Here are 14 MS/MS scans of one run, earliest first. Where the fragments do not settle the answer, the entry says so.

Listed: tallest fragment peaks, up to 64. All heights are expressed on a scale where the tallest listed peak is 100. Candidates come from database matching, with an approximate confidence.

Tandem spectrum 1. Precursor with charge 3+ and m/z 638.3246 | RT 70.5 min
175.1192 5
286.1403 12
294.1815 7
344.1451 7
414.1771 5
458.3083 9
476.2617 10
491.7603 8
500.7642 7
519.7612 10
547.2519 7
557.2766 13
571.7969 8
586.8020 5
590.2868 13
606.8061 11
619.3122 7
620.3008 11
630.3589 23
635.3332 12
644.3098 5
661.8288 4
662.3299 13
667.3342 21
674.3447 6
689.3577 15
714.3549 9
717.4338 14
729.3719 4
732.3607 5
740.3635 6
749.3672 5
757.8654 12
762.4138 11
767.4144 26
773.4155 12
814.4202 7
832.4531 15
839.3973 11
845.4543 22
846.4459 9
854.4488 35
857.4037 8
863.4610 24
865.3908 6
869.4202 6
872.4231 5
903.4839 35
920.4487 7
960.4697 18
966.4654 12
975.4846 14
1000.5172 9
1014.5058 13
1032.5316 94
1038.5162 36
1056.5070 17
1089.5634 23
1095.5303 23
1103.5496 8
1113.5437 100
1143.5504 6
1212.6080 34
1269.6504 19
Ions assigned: {"1113.5437": "y10", "1038.5162": "y9-H2O", "854.4488": "y8", "1212.6080": "y11", "767.4144": "y7", "630.3589": "y6", "1095.5303": "y10-H2O", "557.2766": "y10(2+)", "662.3299": "y12-NH3(2+)", "286.1403": "b3", "757.8654": "y14(2+)", "606.8061": "y11(2+)", "519.7612": "y9-H2O(2+)", "714.3549": "y13(2+)", "458.3083": "y4", "814.4202": "y15(2+)", "749.3672": "y14-NH3(2+)", "175.1192": "y1", "661.8288": "y12-H2O(2+)"}
Likeliest peptide: LGDLSSQVGW[Oxidation]SHGDLVAR
Confidence in the match: more likely than not, 75%

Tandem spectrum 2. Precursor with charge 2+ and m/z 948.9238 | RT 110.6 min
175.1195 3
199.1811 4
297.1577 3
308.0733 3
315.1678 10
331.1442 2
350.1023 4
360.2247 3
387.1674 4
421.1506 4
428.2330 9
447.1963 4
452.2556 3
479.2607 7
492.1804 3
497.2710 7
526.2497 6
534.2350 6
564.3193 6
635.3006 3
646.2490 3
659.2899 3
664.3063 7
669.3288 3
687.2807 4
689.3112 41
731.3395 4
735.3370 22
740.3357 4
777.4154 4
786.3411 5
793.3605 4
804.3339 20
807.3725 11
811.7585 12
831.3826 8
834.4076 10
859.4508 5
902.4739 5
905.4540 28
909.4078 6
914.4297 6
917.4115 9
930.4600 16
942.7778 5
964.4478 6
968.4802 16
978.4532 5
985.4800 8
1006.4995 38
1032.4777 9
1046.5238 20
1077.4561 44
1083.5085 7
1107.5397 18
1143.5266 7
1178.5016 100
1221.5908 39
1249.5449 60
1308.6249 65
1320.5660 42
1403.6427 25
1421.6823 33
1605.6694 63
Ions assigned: {"1178.5016": "y9", "1605.6694": "y14-CH4SO", "1249.5449": "y10", "1077.4561": "y8", "1320.5660": "y11", "689.3112": "y5", "804.3339": "y6", "917.4115": "y7", "526.2497": "y4", "199.1811": "a2", "350.1023": "internal-SDM[Oxidation]", "175.1195": "y1"}
Likeliest peptide: IISDM[Oxidation]AATC[Carbamidomethyl]LDYGMYR via the M+1 peak
Confidence in the match: almost certain, 99%
Cleavages seen: 9 of 15; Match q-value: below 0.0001; Stretches of unproven order: I1-M5, G13-Y15

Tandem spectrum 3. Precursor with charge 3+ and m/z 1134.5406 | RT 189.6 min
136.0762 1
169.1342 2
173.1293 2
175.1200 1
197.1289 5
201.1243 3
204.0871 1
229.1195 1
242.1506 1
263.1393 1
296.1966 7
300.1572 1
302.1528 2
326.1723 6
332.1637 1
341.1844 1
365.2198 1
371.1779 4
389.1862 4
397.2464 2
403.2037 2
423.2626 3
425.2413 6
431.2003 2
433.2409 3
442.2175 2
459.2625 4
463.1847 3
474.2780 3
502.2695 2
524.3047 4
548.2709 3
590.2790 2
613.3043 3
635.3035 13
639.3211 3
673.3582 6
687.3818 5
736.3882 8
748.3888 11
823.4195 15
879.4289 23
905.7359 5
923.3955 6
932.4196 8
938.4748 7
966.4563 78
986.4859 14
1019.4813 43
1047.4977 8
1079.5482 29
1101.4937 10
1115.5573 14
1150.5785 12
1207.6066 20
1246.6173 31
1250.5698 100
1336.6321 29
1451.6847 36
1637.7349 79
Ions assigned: {"1250.5698": "y21(2+)", "1019.4813": "y17(2+)", "1246.6173": "y10", "823.4195": "y7", "986.4859": "y8", "736.3882": "y6", "296.1966": "internal-PVV", "673.3582": "internal-PVVYVD", "326.1723": "b3", "425.2413": "b4", "687.3818": "b6", "524.3047": "b5", "459.2625": "internal-PVVY", "463.1847": "internal-DPSY", "201.1243": "a2", "423.2626": "y3", "397.2464": "a4", "403.2037": "y7-H2O(2+)", "341.1844": "internal-PDK", "229.1195": "b2", "136.0762": "Imm-Y"}
Likeliest peptide: DLPVVYVDPSYDPDKHEANPYYSPTDYIK via the M+1 peak
Confidence in the match: highly likely, 90%
Cleavages seen: 12 of 28; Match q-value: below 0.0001; Stretches of unproven order: D1-L2, V7-D8, P9-D12, P13-N19, P20-Y21, P24-D26, Y27-K29

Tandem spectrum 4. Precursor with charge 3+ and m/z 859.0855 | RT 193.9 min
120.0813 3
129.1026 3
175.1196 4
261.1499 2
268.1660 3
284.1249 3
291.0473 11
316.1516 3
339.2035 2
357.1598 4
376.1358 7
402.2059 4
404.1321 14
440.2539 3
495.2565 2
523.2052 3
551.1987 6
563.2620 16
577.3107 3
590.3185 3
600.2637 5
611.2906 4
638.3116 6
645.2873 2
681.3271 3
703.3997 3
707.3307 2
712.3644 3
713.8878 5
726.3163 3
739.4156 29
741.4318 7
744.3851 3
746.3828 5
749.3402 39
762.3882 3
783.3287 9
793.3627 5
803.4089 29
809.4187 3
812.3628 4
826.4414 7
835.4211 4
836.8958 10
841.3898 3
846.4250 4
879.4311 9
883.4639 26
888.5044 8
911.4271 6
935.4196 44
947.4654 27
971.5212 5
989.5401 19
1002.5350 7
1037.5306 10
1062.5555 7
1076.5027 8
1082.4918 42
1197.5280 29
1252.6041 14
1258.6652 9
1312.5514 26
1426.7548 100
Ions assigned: {"803.4089": "y7", "739.4156": "y7-CH4SO", "947.4654": "y9", "883.4639": "y9-CH4SO", "989.5401": "b8", "888.5044": "b7", "1076.5027": "y10", "741.4318": "b6", "826.4414": "y8-CH4SO", "793.3627": "y15(2+)", "971.5212": "b8-H2O", "175.1196": "y1", "402.2059": "y7(2+)", "120.0813": "Imm-F", "577.3107": "y5"}
Likeliest peptide: KVLDWVFTPEGPEEGSPEALAM[Oxidation]R via the M+1 peak
Confidence in the match: highly likely, 85%
Cleavages seen: 8 of 22; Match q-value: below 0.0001; Stretches of unproven order: K1-V6, P9-E13, G15-S16, P17-E18, A19-M22

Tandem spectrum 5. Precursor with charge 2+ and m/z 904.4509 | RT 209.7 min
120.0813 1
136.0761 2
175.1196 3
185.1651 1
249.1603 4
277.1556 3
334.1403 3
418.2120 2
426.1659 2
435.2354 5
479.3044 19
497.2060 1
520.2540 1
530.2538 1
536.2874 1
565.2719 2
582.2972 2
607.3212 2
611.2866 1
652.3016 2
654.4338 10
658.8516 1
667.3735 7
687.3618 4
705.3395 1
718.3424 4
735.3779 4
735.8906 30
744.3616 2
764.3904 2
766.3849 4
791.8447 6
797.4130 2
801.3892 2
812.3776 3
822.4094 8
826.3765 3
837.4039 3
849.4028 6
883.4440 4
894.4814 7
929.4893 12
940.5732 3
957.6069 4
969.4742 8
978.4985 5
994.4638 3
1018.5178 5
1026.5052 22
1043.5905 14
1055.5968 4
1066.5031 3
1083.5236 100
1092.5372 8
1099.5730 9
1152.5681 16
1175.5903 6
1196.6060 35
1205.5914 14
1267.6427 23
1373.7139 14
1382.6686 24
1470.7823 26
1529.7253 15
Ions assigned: {"1083.5236": "y10", "1196.6060": "y11", "1382.6686": "y13", "1267.6427": "y12", "1026.5052": "y9", "1529.7253": "y14", "822.4094": "y7", "969.4742": "y8", "435.2354": "y3", "718.3424": "y6-NH3", "249.1603": "a2", "735.3779": "y6", "1066.5031": "y10-NH3", "175.1196": "y1", "334.1403": "internal-FDA", "837.4039": "b8", "277.1556": "b2", "136.0761": "Imm-Y", "418.2120": "y3-NH3", "426.1659": "internal-YFD", "607.3212": "y5", "120.0813": "Imm-F", "497.2060": "internal-YFDA", "536.2874": "y4"}
Likeliest peptide: LYFDALGGFSQATPYR via the M+2 peak
Confidence in the match: almost certain, 99%
Cleavages seen: 13 of 15; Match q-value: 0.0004; Stretches of unproven order: L1-Y2, P14-Y15

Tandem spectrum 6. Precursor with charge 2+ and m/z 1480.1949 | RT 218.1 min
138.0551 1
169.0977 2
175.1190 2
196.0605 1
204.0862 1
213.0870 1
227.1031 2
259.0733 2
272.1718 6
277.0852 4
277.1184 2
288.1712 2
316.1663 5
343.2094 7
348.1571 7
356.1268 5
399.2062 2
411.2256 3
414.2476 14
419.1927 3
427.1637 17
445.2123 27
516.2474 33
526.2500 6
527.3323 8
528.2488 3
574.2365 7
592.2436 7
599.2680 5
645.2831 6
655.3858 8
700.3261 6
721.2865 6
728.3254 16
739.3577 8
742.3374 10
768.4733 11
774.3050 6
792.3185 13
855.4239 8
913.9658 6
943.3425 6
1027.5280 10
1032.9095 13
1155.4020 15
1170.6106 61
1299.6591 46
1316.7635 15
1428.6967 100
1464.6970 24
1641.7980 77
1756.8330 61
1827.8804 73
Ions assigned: {"1428.6967": "y13", "1641.7980": "y15", "1827.8804": "y17", "1170.6106": "y11", "1756.8330": "y16", "1299.6591": "y12", "516.2474": "internal-PAFEA", "427.1637": "b4-H2O", "728.3254": "b7-CH4SO", "414.2476": "y4", "792.3185": "b7", "768.4733": "y7", "527.3323": "y5", "655.3858": "y6", "348.1571": "internal-AFE", "592.2436": "b5", "343.2094": "y3", "574.2365": "b5-H2O", "721.2865": "b6", "272.1718": "y2", "526.2500": "internal-PEIAD", "316.1663": "internal-PAF", "356.1268": "b3-H2O", "277.0852": "b2", "411.2256": "internal-APEI", "528.2488": "b5-CH4SO", "419.1927": "internal-AFEA", "169.0977": "internal-PA", "227.1031": "internal-PE", "259.0733": "b2-H2O", "277.1184": "internal-FE", "175.1190": "y1", "213.0870": "b2-CH4SO"}
Likeliest peptide: EM[Oxidation]PAFEAPEIADNVEEGSEELQIAAPR via the M+1 peak
Confidence in the match: almost certain, 99%
Cleavages seen: 17 of 26; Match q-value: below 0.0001; Stretches of unproven order: E1-M2, P3-F5, P8-I10, N13-V14, G17-E20

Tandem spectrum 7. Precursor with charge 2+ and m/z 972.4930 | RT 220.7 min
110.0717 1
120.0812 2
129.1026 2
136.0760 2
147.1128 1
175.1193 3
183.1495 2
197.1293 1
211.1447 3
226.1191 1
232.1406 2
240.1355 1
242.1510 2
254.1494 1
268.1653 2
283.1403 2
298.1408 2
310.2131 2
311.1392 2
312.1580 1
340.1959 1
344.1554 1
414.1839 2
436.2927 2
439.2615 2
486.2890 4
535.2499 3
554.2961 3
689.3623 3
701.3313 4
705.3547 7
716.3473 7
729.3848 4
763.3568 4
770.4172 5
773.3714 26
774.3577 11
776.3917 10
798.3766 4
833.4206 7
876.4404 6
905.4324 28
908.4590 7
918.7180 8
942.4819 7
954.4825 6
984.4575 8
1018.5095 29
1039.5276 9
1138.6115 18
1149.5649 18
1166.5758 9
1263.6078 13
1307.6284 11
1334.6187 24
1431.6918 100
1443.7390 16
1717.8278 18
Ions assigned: {"1431.6918": "y14", "1018.5095": "y10", "905.4324": "y9", "1334.6187": "y13", "1149.5649": "y11", "1263.6078": "y12", "776.3917": "y8", "716.3473": "y14(2+)", "705.3547": "y7", "175.1193": "y1", "535.2499": "y5", "283.1403": "internal-PAN", "268.1653": "internal-IGP", "232.1406": "y2", "242.1510": "internal-AAV", "414.1839": "internal-MPAN"}
Likeliest peptide: IIGPMPANMLEAAVSTDGR via the M+1 peak
Confidence in the match: almost certain, 99%
Cleavages seen: 11 of 18; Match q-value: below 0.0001; Stretches of unproven order: I1-M5, A13-V14, S15-D17

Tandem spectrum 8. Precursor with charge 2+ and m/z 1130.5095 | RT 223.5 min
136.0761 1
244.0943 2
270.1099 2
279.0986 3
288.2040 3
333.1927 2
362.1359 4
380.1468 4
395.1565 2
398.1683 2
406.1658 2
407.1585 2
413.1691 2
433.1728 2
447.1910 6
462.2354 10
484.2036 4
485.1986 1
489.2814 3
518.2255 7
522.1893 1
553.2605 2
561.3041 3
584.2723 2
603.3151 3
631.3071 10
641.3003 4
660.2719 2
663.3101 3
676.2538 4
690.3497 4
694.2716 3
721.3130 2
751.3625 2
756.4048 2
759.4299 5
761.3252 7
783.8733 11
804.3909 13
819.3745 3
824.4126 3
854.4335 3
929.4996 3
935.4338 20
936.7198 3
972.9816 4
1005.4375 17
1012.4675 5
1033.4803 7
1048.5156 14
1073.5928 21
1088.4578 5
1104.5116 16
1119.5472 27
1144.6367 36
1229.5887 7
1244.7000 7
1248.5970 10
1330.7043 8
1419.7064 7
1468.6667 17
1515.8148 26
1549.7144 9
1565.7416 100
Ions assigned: {"1565.7416": "y13", "1119.5472": "y9", "935.4338": "y7", "1468.6667": "y12", "1048.5156": "y8", "804.3909": "y6", "462.2354": "y3", "1248.5970": "y10", "631.3071": "internal-PGYEAL", "518.2255": "internal-PGYEA", "447.1910": "internal-PGYE", "362.1359": "b3-H2O", "380.1468": "b3", "676.2538": "b7-H2O", "690.3497": "y5", "561.3041": "y4", "279.0986": "b2", "694.2716": "b7", "433.1728": "b4-H2O", "244.0943": "internal-NE", "136.0761": "Imm-Y"}
Likeliest peptide: YDTAN[Deamidated]GAPGYEALMNEVWEK via the M+1 peak
Confidence in the match: highly likely, 90%
Cleavages seen: 12 of 19; Stretches of unproven order: Y1-D2, A4-A7, G9-Y10, W18-K20

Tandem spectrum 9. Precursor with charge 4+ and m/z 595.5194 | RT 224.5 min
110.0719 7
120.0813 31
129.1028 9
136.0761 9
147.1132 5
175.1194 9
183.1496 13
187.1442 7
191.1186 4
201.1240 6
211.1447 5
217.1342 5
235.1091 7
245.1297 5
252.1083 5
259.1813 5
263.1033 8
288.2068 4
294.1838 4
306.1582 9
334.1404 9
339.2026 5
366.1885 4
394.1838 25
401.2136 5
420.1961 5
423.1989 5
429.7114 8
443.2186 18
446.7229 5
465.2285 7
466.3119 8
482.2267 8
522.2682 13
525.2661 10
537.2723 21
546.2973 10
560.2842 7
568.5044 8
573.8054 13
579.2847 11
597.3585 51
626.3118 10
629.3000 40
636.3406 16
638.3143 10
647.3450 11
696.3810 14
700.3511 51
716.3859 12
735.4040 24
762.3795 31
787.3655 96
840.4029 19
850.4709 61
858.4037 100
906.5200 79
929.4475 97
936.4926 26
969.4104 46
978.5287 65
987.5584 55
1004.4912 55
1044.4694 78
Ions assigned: {"858.4037": "y7", "929.4475": "y8", "787.3655": "y6", "1044.4694": "y9", "969.4104": "b9", "629.3000": "y4", "120.0813": "Imm-F", "394.1838": "b4", "840.4029": "y7-H2O", "443.2186": "y3", "638.3143": "b6", "175.1194": "y1", "334.1404": "internal-DFA", "306.1582": "y2", "263.1033": "internal-DF", "429.7114": "y7(2+)", "465.2285": "y8(2+)", "110.0719": "Imm-H", "235.1091": "internal-FS", "245.1297": "internal-PF", "252.1083": "internal-HN", "217.1342": "internal-PF-CO", "366.1885": "a4"}
Likeliest peptide: AAHNPFSEDFAFDAASAWHMR via the M+1 peak
Confidence in the match: almost certain, 99%
Cleavages seen: 11 of 20; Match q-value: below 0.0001; Stretches of unproven order: A1-N4, P5-F6, S7-D9, F10-F12, S16-A17

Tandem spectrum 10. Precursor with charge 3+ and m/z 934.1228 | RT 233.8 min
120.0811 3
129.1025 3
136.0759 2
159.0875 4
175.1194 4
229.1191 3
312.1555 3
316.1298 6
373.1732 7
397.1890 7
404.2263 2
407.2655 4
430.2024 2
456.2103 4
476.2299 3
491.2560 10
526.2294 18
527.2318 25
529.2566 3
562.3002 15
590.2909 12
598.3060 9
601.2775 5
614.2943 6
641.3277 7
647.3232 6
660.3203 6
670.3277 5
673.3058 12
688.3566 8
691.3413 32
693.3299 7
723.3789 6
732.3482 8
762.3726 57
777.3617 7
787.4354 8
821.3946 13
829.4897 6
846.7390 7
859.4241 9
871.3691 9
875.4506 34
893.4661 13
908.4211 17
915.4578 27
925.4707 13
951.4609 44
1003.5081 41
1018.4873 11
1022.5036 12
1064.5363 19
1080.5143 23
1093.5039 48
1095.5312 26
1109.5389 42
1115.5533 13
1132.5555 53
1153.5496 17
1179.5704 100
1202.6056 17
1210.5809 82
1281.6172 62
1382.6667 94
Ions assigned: {"1179.5704": "b11", "762.3726": "y7", "1132.5555": "y10", "951.4609": "b9", "1003.5081": "y9", "875.4506": "y8", "691.3413": "y6", "915.4578": "y16-H2O(2+)", "1095.5312": "y20-H2O(2+)", "1064.5363": "b10", "562.3002": "y5", "1115.5533": "y10-NH3", "590.2909": "b11(2+)", "491.2560": "y4", "688.3566": "b13-H2O(2+)", "777.3617": "b14(2+)", "373.1732": "y7-NH3(2+)", "175.1194": "y1", "229.1191": "internal-DI", "476.2299": "b9(2+)", "136.0759": "Imm-Y", "404.2263": "y3"}
Likeliest peptide: RAISYGSTDIDLTC[Carbamidomethyl]IEQLAEASQTR via the M+2 peak
Confidence in the match: highly likely, 90%
Cleavages seen: 13 of 24; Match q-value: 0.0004; Stretches of unproven order: R1-D9, L12-C14, Q23-T24

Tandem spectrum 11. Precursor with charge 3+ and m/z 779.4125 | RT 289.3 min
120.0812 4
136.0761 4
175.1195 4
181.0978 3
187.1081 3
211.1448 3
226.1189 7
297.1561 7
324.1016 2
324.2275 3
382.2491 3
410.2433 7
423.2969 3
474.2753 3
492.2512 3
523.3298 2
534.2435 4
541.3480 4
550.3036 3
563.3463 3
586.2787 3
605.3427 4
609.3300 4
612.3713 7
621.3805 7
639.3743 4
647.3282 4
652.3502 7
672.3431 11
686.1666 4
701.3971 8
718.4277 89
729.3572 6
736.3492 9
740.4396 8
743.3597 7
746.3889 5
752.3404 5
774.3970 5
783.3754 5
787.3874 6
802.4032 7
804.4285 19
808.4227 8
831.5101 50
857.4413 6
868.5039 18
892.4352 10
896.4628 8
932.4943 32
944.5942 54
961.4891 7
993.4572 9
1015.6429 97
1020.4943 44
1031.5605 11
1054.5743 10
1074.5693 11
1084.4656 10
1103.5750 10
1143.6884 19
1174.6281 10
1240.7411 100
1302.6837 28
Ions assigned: {"932.4943": "y8", "1302.6837": "y12", "804.4285": "y7", "868.5039": "y8-CH4SO", "1031.5605": "y9", "740.4396": "y7-CH4SO", "746.3889": "b6", "136.0761": "Imm-Y", "541.3480": "y5-CH4SO", "605.3427": "y5", "647.3282": "b5", "175.1195": "y1", "534.2435": "b4", "492.2512": "y4", "324.1016": "b2"}
Likeliest peptide: YC[Carbamidomethyl]PLLVSLSPSSVQQALM[Oxidation]VAR via the M+1 peak
Confidence in the match: highly likely, 90%
Cleavages seen: 11 of 20; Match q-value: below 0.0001; Stretches of unproven order: Y1-C2, P3-L4, S7-S9, P10-S12, Q15-A16, M18-A20

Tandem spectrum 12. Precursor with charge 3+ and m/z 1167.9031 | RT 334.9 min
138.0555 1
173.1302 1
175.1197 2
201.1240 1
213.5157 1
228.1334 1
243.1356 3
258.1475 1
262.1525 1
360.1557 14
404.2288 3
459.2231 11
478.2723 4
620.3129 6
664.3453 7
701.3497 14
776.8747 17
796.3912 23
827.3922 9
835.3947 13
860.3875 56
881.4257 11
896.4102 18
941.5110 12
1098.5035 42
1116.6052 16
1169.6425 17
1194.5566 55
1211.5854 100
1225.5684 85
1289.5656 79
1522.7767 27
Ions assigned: {"1211.5854": "b10", "1225.5684": "y11-CH4SO", "1289.5656": "y11", "860.3875": "y7", "1194.5566": "b10-NH3", "1098.5035": "b9", "796.3912": "y7-CH4SO", "776.8747": "b13-H2O(2+)", "701.3497": "internal-PFDVIE", "360.1557": "internal-PFD", "835.3947": "b14(2+)", "459.2231": "internal-PFDV", "243.1356": "internal-IE", "404.2288": "y3", "175.1197": "y1", "201.1240": "internal-VT", "173.1302": "internal-VT-CO"}
Likeliest peptide: QWSEMSHLVIPFDVIEVVTPC[Carbamidomethyl]ATPPM[Oxidation]DQTR via the M+2 peak
Confidence in the match: about even, 55%

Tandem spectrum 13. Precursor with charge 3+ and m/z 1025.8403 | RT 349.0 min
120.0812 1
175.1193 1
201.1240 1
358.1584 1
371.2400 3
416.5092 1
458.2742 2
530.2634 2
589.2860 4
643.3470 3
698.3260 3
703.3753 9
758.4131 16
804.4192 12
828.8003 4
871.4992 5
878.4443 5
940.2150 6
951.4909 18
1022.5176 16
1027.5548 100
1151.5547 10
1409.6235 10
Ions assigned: {"951.4909": "y9", "1022.5176": "y10", "804.4192": "y8", "1151.5547": "y11", "703.3753": "y7", "371.2400": "y3", "643.3470": "b6", "530.2634": "b5", "458.2742": "y4", "120.0812": "Imm-F", "175.1193": "y1", "358.1584": "internal-VEE"}
Likeliest peptide: MLVGELPYSPSLFMVEEEAFTSASSPVR via the M+2 peak
Confidence in the match: highly likely, 90%
Cleavages seen: 10 of 27; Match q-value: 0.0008; Stretches of unproven order: M1-E5, P7-E17, S22-S24, P26-V27

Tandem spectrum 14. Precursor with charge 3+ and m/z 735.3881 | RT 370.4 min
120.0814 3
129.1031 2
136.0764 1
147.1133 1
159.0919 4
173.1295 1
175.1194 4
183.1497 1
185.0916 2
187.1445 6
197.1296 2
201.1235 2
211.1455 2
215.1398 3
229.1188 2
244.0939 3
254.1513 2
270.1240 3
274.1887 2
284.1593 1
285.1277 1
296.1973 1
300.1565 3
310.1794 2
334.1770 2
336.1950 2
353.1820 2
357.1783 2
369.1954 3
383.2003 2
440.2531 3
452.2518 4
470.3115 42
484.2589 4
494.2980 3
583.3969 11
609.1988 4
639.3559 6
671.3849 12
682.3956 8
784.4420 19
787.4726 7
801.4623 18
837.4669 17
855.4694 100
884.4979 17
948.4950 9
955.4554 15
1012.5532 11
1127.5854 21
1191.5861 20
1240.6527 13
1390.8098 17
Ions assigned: {"470.3115": "y4", "1127.5854": "y9-CH4SO", "1191.5861": "y9", "784.4420": "y6-NH3", "801.4623": "y6", "884.4979": "y7-CH4SO", "583.3969": "y5", "948.4950": "y7", "187.1445": "a2", "484.2589": "b4-H2O", "609.1988": "internal-DQM[Oxidation]W[Dioxidation]", "159.0919": "Imm-W", "175.1194": "y1", "215.1398": "b2", "300.1565": "internal-LDA", "274.1887": "y2", "357.1783": "internal-IDQ", "197.1296": "b2-H2O", "296.1973": "internal-PVV"}
Likeliest peptide: TLWTVLDAIDQM[Oxidation]W[Dioxidation]LPVVR
Confidence in the match: about even, 40%

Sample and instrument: Organisms in this study: Homo sapiens and Toxoplasma gondii RH. Proteins were proteolysed with trypsin. Spectra were acquired on Q Exactive HF.